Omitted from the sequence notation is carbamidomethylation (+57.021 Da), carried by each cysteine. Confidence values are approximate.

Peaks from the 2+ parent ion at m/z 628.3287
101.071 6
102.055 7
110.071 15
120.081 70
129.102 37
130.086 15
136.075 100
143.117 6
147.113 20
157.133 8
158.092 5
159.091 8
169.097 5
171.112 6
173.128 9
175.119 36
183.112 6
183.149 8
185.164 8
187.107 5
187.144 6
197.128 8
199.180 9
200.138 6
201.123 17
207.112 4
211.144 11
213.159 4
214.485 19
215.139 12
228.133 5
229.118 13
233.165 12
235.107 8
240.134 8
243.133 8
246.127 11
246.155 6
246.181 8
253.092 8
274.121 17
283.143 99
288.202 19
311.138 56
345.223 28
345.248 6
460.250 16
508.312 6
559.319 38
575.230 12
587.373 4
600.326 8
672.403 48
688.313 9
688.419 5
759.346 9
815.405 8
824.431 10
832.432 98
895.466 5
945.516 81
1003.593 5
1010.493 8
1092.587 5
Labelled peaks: 175.119 y1 +R, 246.155 y2 +A, 345.223 y3 +V, 460.250 y4 +D, 559.319 y5 +V, 672.403 y6 +I, 832.432 y7 +C, 945.516 y8 +I, 1092.587 y9 +F, 311.138 b2 +YF, 1010.493 b8, 158.092 y1-NH3, 815.405 y7-NH3, 283.143 a2, 143.117 int VA-CO, 171.112 int VA, 185.164 int IV-CO, 213.159 int IV, 246.127 int IC-CO, 274.121 int IC, 120.081 immonium F, 136.075 immonium Y
Match: YFICIVDVAR
Certainty: 99%
Formula: C58H90N14O15S | Calculated mass: 1254.6431 Da | Mass error: -0.2 ppm | Cleavages seen: 9 of 9 | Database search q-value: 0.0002 | Neutral mass: 1254.643 Da | Residues the ladder does not order: none

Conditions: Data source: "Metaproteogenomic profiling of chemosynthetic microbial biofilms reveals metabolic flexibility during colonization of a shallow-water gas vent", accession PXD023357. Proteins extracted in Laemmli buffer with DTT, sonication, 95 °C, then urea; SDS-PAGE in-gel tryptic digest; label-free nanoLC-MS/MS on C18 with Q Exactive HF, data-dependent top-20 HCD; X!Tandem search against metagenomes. Sample conditions: organism: microbial mat metagenome (Epsilon- and Gammaproteobacteria); material: filamentous microbial biofilm; setting: shallow-water marine gas vent, about 3 m depth; extract: total protein, Laemmli buffer and urea, in-gel trypsin digest; method: label-free nanoLC-MS/MS, C18, Q Exactive HF, data-dependent acquisition. Protein cleavage by trypsin.